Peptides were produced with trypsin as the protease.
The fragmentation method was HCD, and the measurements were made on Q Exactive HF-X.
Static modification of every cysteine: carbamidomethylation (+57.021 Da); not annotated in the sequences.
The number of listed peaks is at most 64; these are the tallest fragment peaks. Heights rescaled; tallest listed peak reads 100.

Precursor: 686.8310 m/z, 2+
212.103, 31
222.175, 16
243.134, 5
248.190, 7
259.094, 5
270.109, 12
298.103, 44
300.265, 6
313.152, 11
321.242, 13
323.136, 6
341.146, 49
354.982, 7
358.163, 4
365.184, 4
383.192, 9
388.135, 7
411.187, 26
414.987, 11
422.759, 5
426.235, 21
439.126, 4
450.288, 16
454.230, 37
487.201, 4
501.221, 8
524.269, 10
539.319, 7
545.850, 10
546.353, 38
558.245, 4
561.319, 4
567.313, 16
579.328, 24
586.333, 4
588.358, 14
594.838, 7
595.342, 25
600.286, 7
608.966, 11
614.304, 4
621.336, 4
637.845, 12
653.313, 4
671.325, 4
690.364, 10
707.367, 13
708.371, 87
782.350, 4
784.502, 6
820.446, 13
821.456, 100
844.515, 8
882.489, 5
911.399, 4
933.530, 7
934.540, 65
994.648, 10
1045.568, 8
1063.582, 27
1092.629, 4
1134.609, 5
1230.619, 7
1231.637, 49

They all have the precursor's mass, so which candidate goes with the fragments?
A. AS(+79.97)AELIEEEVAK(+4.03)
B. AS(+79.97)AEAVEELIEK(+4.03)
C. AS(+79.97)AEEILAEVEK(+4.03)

A
Series b and y, matched ions: 10 for A, 4 for B and 5 for C.

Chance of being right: 0.99
Assigned peaks: 821.456 -> y7, 708.371 -> y6, 934.540 -> y8, 341.146 -> b4-H3PO4, 454.230 -> b5-H3PO4, 212.103 -> b3-H3PO4, 1063.582 -> y9, 579.328 -> y5, 567.313 -> b6-H3PO4, 222.175 -> y2, 450.288 -> y4, 321.242 -> y3, 637.845 -> prec-H3PO4 2+, 690.364 -> y6-H2O, 501.221 -> internal IEEE, 1045.568 -> y9-H2O, 388.135 -> internal EEE, 243.134 -> internal EL, 259.094 -> internal EE, 1134.609 -> y10, 487.201 -> internal EEEV, 439.126 -> b4, 561.319 -> y5-H2O, 358.163 -> internal EEV